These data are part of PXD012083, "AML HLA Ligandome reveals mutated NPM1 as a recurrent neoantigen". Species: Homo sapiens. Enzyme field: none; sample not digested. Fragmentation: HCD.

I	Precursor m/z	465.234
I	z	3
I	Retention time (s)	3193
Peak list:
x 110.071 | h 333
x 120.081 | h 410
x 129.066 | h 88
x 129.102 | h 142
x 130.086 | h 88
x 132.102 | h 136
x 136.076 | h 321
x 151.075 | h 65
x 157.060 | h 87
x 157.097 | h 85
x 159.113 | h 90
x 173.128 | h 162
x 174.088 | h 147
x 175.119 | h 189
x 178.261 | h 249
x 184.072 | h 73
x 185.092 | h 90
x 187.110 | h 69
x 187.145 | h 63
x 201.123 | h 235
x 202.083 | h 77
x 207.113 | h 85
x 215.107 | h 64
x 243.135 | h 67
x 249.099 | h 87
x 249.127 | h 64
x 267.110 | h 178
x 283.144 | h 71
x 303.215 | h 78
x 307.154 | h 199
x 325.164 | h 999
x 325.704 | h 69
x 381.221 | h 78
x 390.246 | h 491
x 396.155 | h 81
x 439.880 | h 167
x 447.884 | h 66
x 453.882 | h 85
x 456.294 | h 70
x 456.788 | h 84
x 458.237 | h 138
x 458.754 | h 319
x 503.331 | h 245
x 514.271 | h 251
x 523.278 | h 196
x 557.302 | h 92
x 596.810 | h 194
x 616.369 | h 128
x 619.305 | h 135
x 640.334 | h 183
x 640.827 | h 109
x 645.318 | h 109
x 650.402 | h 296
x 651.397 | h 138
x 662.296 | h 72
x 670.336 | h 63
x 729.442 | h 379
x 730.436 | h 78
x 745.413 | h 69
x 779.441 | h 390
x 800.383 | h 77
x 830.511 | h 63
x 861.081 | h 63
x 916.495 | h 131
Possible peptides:
#1 NSFEHEFLSKR (almost certain, 99%)
Share of listed intensity explained: 49%
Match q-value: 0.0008
Taxon: Homo sapiens
Precursor neutral mass: 1392.680 Da
Stretches of unproven order: none
Peak labels: [(110.071, "imm H"), (120.081, "imm F"), (173.128, "internal LS-CO"), (174.088, "a2"), (175.119, "y1"), (184.072, "b2-H2O"), (187.110, "y3-NH3++"), (201.123, "internal LS"), (202.083, "b2"), (249.099, "internal EH-H2O"), (267.110, "internal EH"), (303.215, "y2"), (325.704, "y5++"), (381.221, "y6-H2O++"), (390.246, "y3"), (396.155, "internal EHE"), (458.754, "y7++"), (503.331, "y4"), (514.271, "y8-H2O++"), (523.278, "y8++"), (596.810, "y9++"), (640.334, "y10++"), (650.402, "y5"), (779.441, "y6"), (916.495, "y7")]